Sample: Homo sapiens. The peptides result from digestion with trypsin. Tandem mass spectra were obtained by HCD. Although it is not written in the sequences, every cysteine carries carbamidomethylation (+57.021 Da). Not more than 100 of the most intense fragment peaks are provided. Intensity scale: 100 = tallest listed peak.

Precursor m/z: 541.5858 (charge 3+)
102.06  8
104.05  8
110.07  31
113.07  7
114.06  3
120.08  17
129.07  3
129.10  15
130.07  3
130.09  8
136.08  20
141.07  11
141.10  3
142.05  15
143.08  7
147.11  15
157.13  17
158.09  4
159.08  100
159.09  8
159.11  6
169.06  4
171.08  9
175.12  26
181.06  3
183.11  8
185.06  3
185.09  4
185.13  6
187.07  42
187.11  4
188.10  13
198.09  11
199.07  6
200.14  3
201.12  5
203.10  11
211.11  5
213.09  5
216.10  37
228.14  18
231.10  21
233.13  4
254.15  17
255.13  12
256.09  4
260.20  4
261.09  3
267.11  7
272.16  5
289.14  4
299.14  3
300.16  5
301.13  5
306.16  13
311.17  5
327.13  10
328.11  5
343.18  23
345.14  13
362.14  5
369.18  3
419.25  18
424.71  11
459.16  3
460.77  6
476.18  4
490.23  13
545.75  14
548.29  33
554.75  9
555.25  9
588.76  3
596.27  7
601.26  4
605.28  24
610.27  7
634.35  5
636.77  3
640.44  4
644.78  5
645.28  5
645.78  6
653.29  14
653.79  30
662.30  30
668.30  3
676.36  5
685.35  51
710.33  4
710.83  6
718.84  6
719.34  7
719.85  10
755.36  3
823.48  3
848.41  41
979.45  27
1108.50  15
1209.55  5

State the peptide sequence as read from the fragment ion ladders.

Neutral mass 1621.736 Da (precursor m/z 541.5858, 3+).

y ions read from the C-terminal end; the starting point is water plus a proton (19.018):
y1 175.12: +156.10 = R
y2 306.16: +131.04 = M
y3 419.25: +113.09 = L/I
y4 548.29: +129.04 = E
y5 685.35: +137.06 = H
y6 848.41: +163.06 = Y
y7 979.45: +131.04 = M
y8 1108.50: +129.05 = E
y9 1209.55: +101.05 = T
Step from the last y ion to MH+: 413.19 = an open gap

Here is the b series, read from the N-terminus and starting from a proton (1.007):
b ion 187.07: +186.06 = a gap, perhaps W, or A + D, or E + G
b ion 300.16: +113.09 = L/I

Given the precursor mass, the b ion at 300.16 and the y ion at 1209.55 break bonds that are 114.04 apart: N

These steps get as far as [gap 186.06]LNTEMYHELMR, leaving the gaps open. Read L as L or I.

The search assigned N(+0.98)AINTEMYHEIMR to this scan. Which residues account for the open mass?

186.06 = N(+0.98)A (calculated 186.064)
Whole peptide: calculated 1621.723 Da, measured 1621.736.

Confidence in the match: 0.99
Fragment annotation:
ion	m/z
a2	159.08
y5	685.35
b2	187.07
y6	848.41
int NT	216.10
y4	548.29
Imm-H	110.07
y10++	662.30
y10-NH3++	653.79
y7	979.45
y1	175.12
y9++	605.28
y5++	343.18
int TE	231.10
Imm-Y	136.08
y3	419.25
int IN	228.14
int AI-CO	157.13
y8	1108.50
y8-H2O++	545.75
y10-H2O++	653.29
y7++	490.23
int NTE	345.14
y2	306.16
int NT-CO	188.10
y6++	424.71
int NT-H2O	198.09
int TE-CO	203.10
y11++ M+2	719.85
int NTE-H2O	327.13
y8++ M+1	555.25
y8++	554.75
Imm-M	104.05
Imm-E	102.06
y11++ M+1	719.34
y9-H2O++	596.27
y11++	718.84
y11-NH3++ M+1	710.83
int AI	185.13
b3	300.16
int TEM	362.14
y9	1209.55
int TE-H2O	213.09
int YH	301.13
a3	272.16
int NTEM	476.18
y2-NH3	289.14
y1-NH3	158.09
y11-NH3++	710.33
b2-H2O	169.06
int IN-CO	200.14
int EM	261.09